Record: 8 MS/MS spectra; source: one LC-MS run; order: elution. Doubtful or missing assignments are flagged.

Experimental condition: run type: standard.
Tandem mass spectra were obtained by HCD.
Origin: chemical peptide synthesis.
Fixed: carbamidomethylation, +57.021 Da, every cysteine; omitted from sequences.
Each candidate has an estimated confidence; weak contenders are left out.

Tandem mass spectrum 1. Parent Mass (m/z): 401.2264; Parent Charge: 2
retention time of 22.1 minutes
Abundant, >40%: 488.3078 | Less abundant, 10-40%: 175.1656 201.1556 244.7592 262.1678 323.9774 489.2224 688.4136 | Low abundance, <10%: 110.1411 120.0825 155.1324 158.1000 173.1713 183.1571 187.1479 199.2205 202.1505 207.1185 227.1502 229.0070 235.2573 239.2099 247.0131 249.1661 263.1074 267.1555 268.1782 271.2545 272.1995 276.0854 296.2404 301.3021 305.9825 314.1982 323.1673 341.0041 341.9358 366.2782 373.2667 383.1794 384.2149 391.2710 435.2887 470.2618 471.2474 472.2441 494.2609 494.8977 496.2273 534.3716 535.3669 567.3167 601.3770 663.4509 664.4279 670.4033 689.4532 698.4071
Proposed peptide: LSIPESR
Match confidence: 0.60
Explained peaks: nothing assigned

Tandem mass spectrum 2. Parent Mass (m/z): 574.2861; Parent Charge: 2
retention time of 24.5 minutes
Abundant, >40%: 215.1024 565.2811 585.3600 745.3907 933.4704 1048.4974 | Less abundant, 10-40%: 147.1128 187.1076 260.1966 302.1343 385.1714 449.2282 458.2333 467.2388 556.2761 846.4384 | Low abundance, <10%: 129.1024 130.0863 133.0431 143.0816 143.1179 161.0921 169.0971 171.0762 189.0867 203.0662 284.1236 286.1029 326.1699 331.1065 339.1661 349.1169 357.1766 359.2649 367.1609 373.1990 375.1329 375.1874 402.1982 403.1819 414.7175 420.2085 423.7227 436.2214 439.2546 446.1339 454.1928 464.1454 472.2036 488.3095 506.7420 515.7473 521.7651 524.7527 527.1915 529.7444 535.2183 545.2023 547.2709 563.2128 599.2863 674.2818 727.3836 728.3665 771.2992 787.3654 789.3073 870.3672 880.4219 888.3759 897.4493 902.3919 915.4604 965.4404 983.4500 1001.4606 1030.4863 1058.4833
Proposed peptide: VDSTCPEVIK
Match confidence: 0.99
Explained peaks: 129.1024 is y1-H2O, 130.0863 is y1-NH3, 133.0431 is imm(C(cam)), 147.1128 is y1, 161.0921 is internal-ST-CO, 171.0762 is internal-ST-H2O, 187.1076 is a2, 189.0867 is internal-ST, 203.0662 is internal-DS, 215.1024 is b2, 260.1966 is y2, 284.1236 is b3-H2O, 302.1343 is b3, 326.1699 is internal-PEV, 331.1065 is internal-STC-H2O, 349.1169 is internal-STC, 359.2649 is y3, 373.1990 is y6 2+, 375.1874 is a4, 385.1714 is b4-H2O, 403.1819 is b4, 414.7175 is y7-H2O 2+, 423.7227 is y7 2+, 439.2546 is internal-PEVI, 458.2333 is y8-H2O 2+, 464.1454 is internal-DSTC, 467.2388 is y8 2+, 488.3095 is y4, 515.7473 is y9-H2O 2+, 524.7527 is y9 2+, 535.2183 is a5, 545.2023 is b5-H2O, 563.2128 is b5, 565.2811 is p-H2O 2+, 585.3600 is y5, 727.3836 is y6-H2O, 728.3665 is y6-NH3, 745.3907 is y6, 771.2992 is b7-H2O, 789.3073 is b7, 846.4384 is y7, 870.3672 is b8-H2O, 888.3759 is b8, 915.4604 is y8-H2O, 933.4704 is y8, 983.4500 is b9-H2O, 1001.4606 is b9, 1030.4863 is y9-H2O, 1048.4974 is y9

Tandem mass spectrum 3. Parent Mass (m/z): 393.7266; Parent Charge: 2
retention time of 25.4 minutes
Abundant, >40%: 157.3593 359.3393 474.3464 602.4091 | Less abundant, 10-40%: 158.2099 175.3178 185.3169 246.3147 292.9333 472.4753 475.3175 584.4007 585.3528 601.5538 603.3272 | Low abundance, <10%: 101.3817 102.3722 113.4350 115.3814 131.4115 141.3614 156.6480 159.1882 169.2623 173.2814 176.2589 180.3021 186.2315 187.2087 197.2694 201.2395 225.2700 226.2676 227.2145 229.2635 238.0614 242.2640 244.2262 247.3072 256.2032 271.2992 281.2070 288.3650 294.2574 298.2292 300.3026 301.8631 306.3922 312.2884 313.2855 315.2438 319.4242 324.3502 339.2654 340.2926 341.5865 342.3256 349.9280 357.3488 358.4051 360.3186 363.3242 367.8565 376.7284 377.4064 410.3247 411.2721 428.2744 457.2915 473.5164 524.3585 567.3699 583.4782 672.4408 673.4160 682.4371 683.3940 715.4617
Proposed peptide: ALQDLAR
Match confidence: 0.60
Explained peaks: nothing assigned

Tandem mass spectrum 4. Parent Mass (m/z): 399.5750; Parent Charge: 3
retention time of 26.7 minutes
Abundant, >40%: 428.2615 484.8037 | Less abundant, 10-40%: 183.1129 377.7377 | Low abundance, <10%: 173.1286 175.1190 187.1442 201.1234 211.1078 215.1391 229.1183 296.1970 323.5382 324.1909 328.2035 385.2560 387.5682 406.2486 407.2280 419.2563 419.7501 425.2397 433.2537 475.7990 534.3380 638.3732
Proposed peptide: EVITVNRPLR
Match confidence: 0.99
Explained peaks: 175.1190 is y1, 187.1442 is internal-IT-CO, 201.1234 is a2, 211.1078 is b2-H2O, 215.1391 is internal-IT, 229.1183 is b2, 323.5382 is y8 3+, 324.1909 is b3-H2O, 328.2035 is y5 2+, 377.7377 is y6 2+, 385.2560 is y3, 419.2563 is y7-H2O 2+, 419.7501 is y7-NH3 2+, 425.2397 is b4-H2O, 428.2615 is y7 2+, 475.7990 is y8-H2O 2+, 484.8037 is y8 2+, 534.3380 is y9 2+, 638.3732 is y5-NH3

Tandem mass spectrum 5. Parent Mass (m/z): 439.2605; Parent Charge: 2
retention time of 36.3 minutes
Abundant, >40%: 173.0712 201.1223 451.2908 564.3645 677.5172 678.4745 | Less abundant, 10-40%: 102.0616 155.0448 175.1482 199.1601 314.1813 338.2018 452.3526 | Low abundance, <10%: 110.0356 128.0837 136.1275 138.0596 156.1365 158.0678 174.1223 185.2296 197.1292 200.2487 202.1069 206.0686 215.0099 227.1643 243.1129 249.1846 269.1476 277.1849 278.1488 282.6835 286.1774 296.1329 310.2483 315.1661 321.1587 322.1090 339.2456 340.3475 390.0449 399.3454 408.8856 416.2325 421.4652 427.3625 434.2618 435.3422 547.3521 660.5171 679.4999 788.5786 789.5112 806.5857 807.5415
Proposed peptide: AELILYR
Match confidence: 0.60
Explained peaks: 282.6835 is y4 2+, 286.1774 is a3, 321.1587 is y2-NH3

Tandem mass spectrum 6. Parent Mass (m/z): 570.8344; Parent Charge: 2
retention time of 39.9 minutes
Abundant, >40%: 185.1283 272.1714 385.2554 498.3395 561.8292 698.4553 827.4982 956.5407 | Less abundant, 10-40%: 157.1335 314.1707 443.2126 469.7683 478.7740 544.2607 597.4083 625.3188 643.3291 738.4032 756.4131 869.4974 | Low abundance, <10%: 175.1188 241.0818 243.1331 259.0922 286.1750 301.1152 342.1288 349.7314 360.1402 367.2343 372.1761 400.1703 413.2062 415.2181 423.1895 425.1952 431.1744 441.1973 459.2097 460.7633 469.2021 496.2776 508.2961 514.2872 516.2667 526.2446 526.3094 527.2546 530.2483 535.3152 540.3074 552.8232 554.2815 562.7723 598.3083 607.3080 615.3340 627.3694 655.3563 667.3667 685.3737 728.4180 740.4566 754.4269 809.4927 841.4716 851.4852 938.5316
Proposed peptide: ALEETVLIPR
Match confidence: 0.99
Explained peaks: 157.1335 is a2, 175.1188 is y1, 185.1283 is b2, 241.0818 is internal-EE-H2O, 243.1331 is internal-LE, 259.0922 is internal-EE, 272.1714 is y2, 286.1750 is a3, 314.1707 is b3, 342.1288 is internal-EET-H2O, 349.7314 is y6 2+, 360.1402 is internal-EET, 372.1761 is internal-LEE, 385.2554 is y3, 415.2181 is a4, 443.2126 is b4, 459.2097 is internal-EETV, 469.7683 is y8-H2O 2+, 478.7740 is y8 2+, 498.3395 is y4, 516.2667 is a5, 526.3094 is y9-H2O 2+, 535.3152 is y9 2+, 544.2607 is b5, 561.8292 is p-H2O 2+, 597.4083 is y5, 615.3340 is a6, 625.3188 is b6-H2O, 643.3291 is b6, 698.4553 is y6, 728.4180 is a7, 738.4032 is b7-H2O, 756.4131 is b7, 809.4927 is y7-H2O, 827.4982 is y7, 851.4852 is b8-H2O, 869.4974 is b8, 938.5316 is y8-H2O, 956.5407 is y8

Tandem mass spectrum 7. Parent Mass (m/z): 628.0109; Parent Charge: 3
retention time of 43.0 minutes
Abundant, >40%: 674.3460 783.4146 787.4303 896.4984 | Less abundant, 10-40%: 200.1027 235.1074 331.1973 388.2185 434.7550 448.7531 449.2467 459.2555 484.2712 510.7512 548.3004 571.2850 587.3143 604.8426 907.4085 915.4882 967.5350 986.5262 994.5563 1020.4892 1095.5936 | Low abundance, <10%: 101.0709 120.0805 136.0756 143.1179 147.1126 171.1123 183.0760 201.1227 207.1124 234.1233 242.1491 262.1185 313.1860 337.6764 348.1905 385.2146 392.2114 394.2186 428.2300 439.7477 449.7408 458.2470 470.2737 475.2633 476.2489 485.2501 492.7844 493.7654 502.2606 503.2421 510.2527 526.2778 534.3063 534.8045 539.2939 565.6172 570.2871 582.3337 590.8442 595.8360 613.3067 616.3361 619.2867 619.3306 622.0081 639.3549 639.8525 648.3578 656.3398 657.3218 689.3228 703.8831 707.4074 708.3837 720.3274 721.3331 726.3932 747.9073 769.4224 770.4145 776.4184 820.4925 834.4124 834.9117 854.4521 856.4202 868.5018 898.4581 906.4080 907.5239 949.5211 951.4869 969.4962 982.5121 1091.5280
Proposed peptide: GLFHASLGIAQLSQAGPSK
Match confidence: 0.99
Explained peaks: 101.0709 is imm(Q), 120.0805 is imm(F), 143.1179 is a2, 147.1126 is y1, 171.1123 is b2, 200.1027 is internal-AQ, 201.1227 is internal-SL, 242.1491 is internal-QL, 313.1860 is y3-H2O, 331.1973 is y3, 337.6764 is y7 2+, 385.2146 is y8-H2O 2+, 388.2185 is y4, 392.2114 is b8 2+, 394.2186 is y8 2+, 439.7477 is b9-H2O 2+, 448.7531 is b9 2+, 449.2467 is y9-H2O 2+, 458.2470 is y9 2+, 459.2555 is y5, 475.2633 is b10-H2O 2+, 484.2712 is b10 2+, 485.2501 is y10-NH3 2+, 493.7654 is y10 2+, 526.2778 is b5, 539.2939 is b11-H2O 2+, 548.3004 is b11 2+, 570.2871 is y6-NH3, 587.3143 is y6, 595.8360 is b12-H2O 2+, 604.8426 is b12 2+, 613.3067 is b6, 622.0081 is p-H2O 3+, 639.3549 is b13-H2O 2+, 639.8525 is b13-H2O 2+ isotope, 648.3578 is b13 2+, 656.3398 is y7-H2O, 657.3218 is y7-NH3, 674.3460 is y7, 708.3837 is b7-H2O, 726.3932 is b7, 747.9073 is b15 2+, 769.4224 is y8-H2O, 776.4184 is b16 2+, 783.4146 is b8, 787.4303 is y8, 868.5018 is a9, 896.4984 is b9, 898.4581 is y9-NH3, 915.4882 is y9, 949.5211 is b10-H2O, 967.5350 is b10, 969.4962 is y10-NH3, 986.5262 is y10, 1095.5936 is b11

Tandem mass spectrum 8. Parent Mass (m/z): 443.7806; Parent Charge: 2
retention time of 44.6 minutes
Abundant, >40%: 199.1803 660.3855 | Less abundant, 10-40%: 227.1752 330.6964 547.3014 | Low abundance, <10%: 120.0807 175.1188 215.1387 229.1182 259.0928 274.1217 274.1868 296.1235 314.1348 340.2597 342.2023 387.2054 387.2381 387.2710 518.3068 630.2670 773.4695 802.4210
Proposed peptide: LILCLVR
Match confidence: 0.99
Explained peaks: 175.1188 is y1, 199.1803 is a2, 227.1752 is b2, 274.1217 is internal-LC, 274.1868 is y2, 330.6964 is y5 2+, 340.2597 is b3, 387.2054 is internal-ILC, 387.2381 is y6 2+, 387.2710 is y3, 547.3014 is y4, 660.3855 is y5, 773.4695 is y6